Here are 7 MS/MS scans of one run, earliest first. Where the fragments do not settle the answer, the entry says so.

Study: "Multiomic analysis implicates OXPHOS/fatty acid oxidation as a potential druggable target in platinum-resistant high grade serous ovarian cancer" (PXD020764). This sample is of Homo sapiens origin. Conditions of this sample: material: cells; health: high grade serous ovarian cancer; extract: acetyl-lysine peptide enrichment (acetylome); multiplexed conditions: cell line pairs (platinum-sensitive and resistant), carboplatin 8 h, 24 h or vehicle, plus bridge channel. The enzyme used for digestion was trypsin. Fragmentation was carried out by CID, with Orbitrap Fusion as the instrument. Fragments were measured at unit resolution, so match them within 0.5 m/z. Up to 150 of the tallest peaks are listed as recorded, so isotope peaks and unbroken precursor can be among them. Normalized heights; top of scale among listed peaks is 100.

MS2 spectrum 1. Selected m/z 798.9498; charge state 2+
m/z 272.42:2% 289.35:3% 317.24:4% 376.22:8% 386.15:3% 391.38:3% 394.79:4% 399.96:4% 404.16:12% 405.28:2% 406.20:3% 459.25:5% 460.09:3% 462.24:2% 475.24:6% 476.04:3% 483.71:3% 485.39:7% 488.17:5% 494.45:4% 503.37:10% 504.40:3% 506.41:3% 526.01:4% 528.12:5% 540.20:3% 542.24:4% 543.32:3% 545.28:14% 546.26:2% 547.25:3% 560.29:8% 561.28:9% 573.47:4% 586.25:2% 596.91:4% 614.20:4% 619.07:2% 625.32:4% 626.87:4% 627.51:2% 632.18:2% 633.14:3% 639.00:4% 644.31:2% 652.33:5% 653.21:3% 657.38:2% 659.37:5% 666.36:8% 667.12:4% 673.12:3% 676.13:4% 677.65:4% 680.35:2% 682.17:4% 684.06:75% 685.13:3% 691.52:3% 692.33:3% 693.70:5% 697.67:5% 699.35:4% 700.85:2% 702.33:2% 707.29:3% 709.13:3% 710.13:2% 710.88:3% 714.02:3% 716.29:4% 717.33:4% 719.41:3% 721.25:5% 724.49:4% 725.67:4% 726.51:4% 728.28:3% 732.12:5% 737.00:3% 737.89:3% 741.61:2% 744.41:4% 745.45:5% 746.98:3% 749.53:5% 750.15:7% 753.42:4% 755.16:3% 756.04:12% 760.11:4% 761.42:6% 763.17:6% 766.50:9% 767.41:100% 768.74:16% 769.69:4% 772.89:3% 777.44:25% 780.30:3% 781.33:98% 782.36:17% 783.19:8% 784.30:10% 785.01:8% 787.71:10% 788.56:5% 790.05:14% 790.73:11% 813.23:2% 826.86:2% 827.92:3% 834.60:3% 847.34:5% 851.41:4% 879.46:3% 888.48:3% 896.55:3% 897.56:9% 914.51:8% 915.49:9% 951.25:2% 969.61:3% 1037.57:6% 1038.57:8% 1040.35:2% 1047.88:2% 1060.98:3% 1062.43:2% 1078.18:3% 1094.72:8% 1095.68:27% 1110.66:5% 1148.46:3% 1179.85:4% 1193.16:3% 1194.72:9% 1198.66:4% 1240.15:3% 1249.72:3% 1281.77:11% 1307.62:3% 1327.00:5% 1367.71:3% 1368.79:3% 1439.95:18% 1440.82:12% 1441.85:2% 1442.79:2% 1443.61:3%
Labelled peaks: 1037.57: y9, 1094.72: y10, 317.24: b1, 404.16: b2, 503.37: b3, 560.29: b4, 657.38: b5, 744.41: b6, 914.51: b7, 1110.66: b9, 485.39: b3-H2O, 896.55: b7-H2O, 897.56: b7-NH3, 289.35: a1, 376.22: a2, 790.05: prec-H2O++, 405.28: b2 isotope, 504.40: b3 isotope
Rank 1: [TMT6plex]-SSVGPSK[Acetyl]PVSQPR (good)
Precursor error: +1.0 ppm; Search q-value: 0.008; Source protein: Spindlin-1 (SPIN1, Q9Y657); Location: 38-50; Measured neutral mass: 1595.885 Da

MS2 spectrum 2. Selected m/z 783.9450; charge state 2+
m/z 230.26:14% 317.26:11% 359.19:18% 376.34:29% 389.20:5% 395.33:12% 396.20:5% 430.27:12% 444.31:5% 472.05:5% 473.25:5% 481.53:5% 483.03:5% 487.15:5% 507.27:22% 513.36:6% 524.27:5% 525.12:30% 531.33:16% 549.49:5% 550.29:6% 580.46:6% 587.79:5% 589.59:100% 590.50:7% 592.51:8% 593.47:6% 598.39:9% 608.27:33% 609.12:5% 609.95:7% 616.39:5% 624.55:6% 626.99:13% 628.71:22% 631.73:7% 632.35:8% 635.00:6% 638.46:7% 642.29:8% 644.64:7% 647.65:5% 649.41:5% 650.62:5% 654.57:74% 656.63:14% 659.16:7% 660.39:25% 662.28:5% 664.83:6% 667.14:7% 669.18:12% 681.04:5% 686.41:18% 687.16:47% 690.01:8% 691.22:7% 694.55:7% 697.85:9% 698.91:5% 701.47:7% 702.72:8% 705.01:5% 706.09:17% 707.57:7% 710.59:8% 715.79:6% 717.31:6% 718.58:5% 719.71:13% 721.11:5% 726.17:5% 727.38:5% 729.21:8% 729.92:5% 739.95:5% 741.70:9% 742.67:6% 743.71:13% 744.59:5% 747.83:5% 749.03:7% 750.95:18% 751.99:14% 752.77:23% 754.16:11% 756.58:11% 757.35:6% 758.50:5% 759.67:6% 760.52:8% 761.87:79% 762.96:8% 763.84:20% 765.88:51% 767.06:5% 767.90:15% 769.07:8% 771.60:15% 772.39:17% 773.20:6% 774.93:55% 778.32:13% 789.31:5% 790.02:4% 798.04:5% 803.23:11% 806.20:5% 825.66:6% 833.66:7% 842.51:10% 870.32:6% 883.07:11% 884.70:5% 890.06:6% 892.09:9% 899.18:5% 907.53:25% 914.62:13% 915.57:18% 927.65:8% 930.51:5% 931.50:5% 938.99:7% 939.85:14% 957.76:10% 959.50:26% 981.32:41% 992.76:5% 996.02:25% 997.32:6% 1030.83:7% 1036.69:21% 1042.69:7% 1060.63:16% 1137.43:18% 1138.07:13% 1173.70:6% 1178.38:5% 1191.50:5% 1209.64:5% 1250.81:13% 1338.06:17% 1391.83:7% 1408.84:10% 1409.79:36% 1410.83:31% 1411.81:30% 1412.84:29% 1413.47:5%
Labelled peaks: 376.34: y1, 507.27: y2, 608.27: y3, 778.32: y4, 907.53: y5, 1036.69: y6, 1137.43: y7, 1250.81: y8, 317.26: b1, 430.27: b2, 531.33: b3, 660.39: b4, 789.31: b5, 959.50: b6, 1060.63: b7, 1191.50: b8, 359.19: y1-NH3, 760.52: y4-H2O, 513.36: b3-H2O, 642.29: b4-H2O, 1173.70: b8-H2O, 774.93: prec-H2O++, 609.12: y3 isotope
Rank 1: [TMT6plex]-SLTEEK[Acetyl]TMK[TMT6plex] (firm)
Precursor error: +0.9 ppm; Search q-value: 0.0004; Source protein: Proline-rich protein PRCC (PRCC, Q92733); Location: 429-437; Measured neutral mass: 1565.875 Da

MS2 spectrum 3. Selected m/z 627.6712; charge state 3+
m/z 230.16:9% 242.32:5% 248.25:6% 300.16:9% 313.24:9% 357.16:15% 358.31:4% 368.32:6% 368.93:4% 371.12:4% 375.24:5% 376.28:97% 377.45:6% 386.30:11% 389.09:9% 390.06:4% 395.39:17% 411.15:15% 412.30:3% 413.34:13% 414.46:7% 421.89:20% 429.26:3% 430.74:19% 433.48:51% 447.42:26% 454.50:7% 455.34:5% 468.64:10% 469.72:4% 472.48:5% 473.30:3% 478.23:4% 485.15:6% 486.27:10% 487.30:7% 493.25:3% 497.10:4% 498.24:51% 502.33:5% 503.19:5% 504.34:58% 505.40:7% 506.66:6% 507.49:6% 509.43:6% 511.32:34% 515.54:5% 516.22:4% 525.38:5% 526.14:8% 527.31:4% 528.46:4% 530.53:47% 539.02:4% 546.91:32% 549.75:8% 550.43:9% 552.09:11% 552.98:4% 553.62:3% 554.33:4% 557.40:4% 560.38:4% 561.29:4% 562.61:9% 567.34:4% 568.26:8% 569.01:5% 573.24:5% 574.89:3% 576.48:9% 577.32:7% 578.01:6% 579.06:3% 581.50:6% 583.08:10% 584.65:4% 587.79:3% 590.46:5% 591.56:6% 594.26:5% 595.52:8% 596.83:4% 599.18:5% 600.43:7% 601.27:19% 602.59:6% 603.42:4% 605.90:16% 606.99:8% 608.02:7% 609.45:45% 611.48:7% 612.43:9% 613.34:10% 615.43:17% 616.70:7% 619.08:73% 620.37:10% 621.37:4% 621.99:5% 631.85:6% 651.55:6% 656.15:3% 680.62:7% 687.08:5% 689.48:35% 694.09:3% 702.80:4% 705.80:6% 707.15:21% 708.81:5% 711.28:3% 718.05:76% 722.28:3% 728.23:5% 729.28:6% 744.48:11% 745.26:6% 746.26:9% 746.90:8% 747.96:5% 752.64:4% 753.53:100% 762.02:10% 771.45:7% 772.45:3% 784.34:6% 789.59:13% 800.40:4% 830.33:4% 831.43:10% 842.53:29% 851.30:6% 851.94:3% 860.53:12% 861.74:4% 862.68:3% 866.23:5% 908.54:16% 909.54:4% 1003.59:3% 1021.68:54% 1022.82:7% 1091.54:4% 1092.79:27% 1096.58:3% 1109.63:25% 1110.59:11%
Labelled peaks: 376.28: y1, 447.42: y2, 504.34: y3, 789.59: y5, 395.39: y5++, 860.53: y6, 430.74: y6++, 411.15: y10+++, 762.02: y12++, 908.54: b6, 1021.68: b7, 511.32: b7++, 1092.79: b8, 546.91: b8++, 689.48: b10++, 718.05: b11++, 753.53: b12++, 744.48: b12-H2O++, 377.45: y1 isotope, 505.40: y3 isotope, 909.54: b6 isotope, 1022.82: b7 isotope
Rank 1: [TMT6plex]-EYEAEGIAK[Acetyl]DGAK[TMT6plex] (firm)
Precursor error: -0.8 ppm; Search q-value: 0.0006; Source protein: Methylcrotonoyl-CoA carboxylase beta chain, mitochondrial (MCCC2, Q9HCC0); Location: 412-424; Measured neutral mass: 1879.992 Da

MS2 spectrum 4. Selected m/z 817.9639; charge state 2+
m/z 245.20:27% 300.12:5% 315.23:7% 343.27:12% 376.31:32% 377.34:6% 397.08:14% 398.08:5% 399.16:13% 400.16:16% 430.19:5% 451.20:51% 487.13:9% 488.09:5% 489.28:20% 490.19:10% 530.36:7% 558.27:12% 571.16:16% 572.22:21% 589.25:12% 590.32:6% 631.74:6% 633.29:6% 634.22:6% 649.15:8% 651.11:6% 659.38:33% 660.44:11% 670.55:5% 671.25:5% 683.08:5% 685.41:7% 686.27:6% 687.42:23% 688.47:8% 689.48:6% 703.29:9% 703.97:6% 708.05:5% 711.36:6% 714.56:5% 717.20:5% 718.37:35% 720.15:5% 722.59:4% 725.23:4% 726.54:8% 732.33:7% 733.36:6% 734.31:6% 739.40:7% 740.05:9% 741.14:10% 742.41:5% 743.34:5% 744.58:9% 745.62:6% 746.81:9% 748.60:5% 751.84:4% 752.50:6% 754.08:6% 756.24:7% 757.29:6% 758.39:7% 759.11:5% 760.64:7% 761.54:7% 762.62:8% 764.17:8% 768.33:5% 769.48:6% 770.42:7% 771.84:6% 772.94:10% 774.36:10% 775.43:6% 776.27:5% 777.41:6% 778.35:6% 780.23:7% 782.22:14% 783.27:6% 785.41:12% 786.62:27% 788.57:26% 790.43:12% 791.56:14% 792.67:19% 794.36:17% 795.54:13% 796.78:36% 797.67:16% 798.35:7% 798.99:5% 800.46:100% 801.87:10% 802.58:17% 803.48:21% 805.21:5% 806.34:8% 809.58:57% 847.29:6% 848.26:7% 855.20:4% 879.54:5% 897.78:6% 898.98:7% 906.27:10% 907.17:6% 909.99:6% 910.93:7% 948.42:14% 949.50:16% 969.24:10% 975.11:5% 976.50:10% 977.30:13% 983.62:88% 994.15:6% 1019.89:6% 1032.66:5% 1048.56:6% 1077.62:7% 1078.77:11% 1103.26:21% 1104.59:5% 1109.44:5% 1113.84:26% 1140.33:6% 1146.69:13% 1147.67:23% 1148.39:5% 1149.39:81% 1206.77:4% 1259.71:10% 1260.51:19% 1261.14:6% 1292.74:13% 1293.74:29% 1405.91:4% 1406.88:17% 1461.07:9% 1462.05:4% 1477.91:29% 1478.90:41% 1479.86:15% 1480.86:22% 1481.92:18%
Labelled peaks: 376.31: y1, 489.28: y2, 659.38: y3, 788.57: y4, 1077.62: y6, 1292.74: y8, 343.27: b1, 558.27: b3, 687.42: b4, 976.50: b6, 1146.69: b7, 1259.71: b8, 315.23: a1, 530.36: a3, 948.42: y5 or a6, 377.34: y1 isotope, 660.44: y3 isotope, 688.47: b4 isotope
Rank 1: [TMT6plex]-LSQEC[Carbamidomethyl]EK[Acetyl]LK[TMT6plex] (good)
Precursor error: +1.1 ppm; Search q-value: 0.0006; Source protein: Heat shock 70 kDa protein 4 (HSPA4, P34932); Location: 266-274; Measured neutral mass: 1633.913 Da

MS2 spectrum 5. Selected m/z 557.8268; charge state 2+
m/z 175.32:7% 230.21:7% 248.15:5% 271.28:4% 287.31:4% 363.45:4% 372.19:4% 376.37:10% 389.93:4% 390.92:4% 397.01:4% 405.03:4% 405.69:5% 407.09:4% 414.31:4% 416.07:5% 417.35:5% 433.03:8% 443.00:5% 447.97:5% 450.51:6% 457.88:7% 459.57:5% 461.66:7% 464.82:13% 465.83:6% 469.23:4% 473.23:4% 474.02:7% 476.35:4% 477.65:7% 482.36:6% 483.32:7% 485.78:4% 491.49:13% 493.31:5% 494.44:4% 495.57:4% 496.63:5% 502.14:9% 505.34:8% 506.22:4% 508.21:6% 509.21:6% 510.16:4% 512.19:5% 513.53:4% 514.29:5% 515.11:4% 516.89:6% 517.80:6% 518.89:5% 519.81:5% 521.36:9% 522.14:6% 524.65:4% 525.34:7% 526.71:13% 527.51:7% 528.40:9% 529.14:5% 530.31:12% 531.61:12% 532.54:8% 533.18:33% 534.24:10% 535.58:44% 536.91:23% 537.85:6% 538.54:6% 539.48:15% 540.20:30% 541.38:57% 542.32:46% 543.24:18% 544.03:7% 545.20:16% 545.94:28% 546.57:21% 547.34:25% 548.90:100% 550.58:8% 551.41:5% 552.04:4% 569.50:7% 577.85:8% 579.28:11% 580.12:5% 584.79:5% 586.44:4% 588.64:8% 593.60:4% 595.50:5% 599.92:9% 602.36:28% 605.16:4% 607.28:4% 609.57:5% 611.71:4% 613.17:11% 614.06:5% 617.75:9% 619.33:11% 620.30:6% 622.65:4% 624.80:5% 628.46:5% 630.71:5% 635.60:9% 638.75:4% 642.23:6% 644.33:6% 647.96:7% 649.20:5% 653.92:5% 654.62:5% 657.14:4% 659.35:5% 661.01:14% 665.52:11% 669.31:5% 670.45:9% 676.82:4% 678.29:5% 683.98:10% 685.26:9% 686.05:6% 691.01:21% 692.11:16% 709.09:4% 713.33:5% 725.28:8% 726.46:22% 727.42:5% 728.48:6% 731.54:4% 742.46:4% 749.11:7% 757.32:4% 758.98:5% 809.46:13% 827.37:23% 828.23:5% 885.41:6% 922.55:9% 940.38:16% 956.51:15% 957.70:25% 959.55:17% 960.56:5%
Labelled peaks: 502.14: y4, 665.52: y5, 613.17: b3, 726.46: b4, 827.37: b5, 940.38: b6, 809.46: b5-H2O, 922.55: b6-H2O, 548.90: prec-H2O++, 614.06: b3 isotope, 727.42: b4 isotope, 828.23: b5 isotope
Rank 1: [TMT6plex]-GYYLTLR (good)
Precursor error: +0.5 ppm; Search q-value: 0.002; Source protein: Uroplakin-3b-like protein 1 (UPK3BL1, B0FP48); Location: 115-121; Measured neutral mass: 1113.639 Da

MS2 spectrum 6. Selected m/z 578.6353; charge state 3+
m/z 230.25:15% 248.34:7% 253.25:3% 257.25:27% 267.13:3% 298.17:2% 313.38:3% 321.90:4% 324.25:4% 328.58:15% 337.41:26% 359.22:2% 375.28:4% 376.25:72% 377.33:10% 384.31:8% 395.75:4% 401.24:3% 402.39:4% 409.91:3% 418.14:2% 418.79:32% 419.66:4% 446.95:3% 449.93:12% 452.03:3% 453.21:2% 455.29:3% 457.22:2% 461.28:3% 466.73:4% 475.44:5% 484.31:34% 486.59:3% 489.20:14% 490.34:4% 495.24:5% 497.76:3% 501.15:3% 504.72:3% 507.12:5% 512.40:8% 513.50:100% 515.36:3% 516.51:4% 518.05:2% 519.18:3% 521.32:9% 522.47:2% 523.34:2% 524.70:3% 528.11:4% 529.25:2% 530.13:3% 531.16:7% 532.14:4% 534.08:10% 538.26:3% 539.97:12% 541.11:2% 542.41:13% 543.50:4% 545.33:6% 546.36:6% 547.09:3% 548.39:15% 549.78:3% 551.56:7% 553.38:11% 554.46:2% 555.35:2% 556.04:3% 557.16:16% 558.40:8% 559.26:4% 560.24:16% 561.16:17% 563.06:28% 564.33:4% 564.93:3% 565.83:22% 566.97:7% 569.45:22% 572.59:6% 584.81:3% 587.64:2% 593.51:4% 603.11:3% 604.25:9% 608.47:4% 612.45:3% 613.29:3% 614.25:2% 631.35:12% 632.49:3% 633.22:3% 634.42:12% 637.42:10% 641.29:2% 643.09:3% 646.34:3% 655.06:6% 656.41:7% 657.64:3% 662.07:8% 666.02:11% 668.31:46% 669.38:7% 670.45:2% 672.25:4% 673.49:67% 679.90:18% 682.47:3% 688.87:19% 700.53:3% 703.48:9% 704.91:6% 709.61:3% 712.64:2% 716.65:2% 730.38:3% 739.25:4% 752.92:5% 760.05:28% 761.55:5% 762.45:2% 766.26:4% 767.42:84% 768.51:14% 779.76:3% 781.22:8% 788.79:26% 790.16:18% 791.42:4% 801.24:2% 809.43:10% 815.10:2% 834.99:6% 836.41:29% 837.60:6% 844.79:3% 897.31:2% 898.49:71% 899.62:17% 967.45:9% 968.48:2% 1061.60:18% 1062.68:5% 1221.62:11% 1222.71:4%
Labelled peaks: 376.25: y1, 513.50: y2, 257.25: y2++, 673.49: y3, 337.41: y3++, 836.41: y4, 418.79: y4++, 967.45: y5, 484.31: y5++, 534.08: y6++, 521.32: b3, 668.31: b4, 767.42: b5, 384.31: b5++, 898.49: b6, 449.93: b6++, 1061.60: b7, 1221.62: b8, 679.90: b9++, 377.33: y1 isotope, 522.47: b3 isotope, 669.38: b4 isotope, 768.51: b5 isotope, 837.60: y4 isotope, 899.62: b6 isotope, 968.48: y5 isotope, 1062.68: b7 isotope, 1222.71: b8 isotope
Rank 1: [TMT6plex]-GYAFVMYC[Carbamidomethyl]HK[TMT6plex] (firm)
Precursor error: +0.3 ppm; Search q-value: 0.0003; Source protein: RNA-binding protein 47 (RBM47, A0AV96); Location: 112-121; Measured neutral mass: 1732.884 Da

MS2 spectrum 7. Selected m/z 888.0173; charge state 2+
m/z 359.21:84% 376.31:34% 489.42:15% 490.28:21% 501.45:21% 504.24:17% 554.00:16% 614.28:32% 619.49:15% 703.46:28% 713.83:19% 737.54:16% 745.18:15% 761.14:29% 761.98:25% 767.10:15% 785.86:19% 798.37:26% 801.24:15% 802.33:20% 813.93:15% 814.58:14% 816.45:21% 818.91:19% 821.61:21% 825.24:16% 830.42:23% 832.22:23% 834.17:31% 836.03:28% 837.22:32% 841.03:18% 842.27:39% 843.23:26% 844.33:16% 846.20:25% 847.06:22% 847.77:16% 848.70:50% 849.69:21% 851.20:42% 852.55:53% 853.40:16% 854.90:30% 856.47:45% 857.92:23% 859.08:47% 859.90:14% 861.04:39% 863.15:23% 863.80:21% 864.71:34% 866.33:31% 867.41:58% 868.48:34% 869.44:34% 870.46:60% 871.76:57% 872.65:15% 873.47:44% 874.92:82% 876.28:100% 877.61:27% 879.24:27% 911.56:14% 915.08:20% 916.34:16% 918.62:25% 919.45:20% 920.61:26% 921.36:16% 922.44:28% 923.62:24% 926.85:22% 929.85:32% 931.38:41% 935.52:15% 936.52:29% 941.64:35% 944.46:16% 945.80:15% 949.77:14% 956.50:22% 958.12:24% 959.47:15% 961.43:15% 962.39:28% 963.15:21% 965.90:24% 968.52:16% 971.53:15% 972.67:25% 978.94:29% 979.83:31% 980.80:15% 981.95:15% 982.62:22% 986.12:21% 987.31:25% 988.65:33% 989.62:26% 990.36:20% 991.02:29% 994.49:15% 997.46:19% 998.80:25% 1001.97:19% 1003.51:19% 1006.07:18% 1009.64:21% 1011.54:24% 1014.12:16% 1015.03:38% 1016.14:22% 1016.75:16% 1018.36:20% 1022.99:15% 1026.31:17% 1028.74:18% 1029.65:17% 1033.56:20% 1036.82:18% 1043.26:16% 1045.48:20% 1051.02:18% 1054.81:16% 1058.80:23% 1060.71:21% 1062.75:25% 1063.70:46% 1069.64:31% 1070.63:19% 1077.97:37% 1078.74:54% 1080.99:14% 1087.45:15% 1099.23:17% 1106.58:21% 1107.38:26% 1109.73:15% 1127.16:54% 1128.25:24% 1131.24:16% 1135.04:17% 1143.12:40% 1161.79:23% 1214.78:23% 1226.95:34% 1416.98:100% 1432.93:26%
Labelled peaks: 359.21: y3, 1015.03: y9, 1161.79: y10, 1432.93: y13, 501.45: b3, 874.92: b6, 988.65: b7, 1416.98: b11, 879.24: prec-H2O++, 989.62: b7 isotope, 1016.14: y9 isotope
Rank 1: [TMT6plex]-LSALFINLISDPSR (fair); else [TMT6plex]-LSALM[Oxidation]VATGRARGAR (speculative)
Measured neutral mass: 1774.020 Da